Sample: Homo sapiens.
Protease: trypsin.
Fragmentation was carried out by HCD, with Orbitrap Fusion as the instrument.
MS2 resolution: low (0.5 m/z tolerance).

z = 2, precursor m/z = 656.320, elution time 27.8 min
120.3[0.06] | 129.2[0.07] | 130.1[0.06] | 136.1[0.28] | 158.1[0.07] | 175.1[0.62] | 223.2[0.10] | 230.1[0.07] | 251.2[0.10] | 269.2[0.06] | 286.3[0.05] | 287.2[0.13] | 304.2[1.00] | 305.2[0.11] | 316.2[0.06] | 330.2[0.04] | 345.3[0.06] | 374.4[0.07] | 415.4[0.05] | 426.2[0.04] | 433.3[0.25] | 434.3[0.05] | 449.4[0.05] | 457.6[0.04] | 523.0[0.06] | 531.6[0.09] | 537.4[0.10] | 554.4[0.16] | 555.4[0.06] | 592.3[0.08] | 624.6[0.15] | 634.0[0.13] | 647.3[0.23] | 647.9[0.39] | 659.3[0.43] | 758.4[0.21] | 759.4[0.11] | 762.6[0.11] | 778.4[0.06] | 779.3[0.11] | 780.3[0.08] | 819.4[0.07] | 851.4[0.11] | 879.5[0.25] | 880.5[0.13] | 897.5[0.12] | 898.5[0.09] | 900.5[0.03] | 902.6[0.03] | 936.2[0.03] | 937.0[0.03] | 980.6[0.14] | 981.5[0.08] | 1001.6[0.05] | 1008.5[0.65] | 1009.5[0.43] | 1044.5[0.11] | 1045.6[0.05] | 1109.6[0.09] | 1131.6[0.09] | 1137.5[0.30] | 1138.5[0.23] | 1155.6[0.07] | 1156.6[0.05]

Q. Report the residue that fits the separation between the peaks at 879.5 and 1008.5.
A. Peak-to-peak difference 129.0; matches glutamate (E), residue mass 129.0.

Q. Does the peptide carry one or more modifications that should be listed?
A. No, there is none to report.

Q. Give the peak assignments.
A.
y(1)	175.1
y(2)	304.2
y(3)	433.3
y(5)	659.3
y(5)^2	330.2
y(6)	758.4
y(8)^2	531.6
b(2)	251.2
b(4)	554.4
b(7)	879.5
b(8)	1008.5
b(9)	1137.5
y(1)-NH3	158.1
y(2)-H2O	286.3
y(2)-NH3	287.2
y(7)-NH3	897.5
y(8)-NH3	1044.5
y(9)-NH3	1131.6
b(4)-NH3	537.4
a(2)	223.2
a(7)	851.4
a(8)	980.6
a(9)	1109.6
parent-H2O^2	647.3
y(3)+i	434.3
b(4)+i	555.4
y(6)+i	759.4
b(7)+i	880.5
b(8)+i	1009.5
y(8)-NH3+i	1045.6
b(9)+i	1138.5

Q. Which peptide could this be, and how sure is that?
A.
  YSFRVPEEER (99%)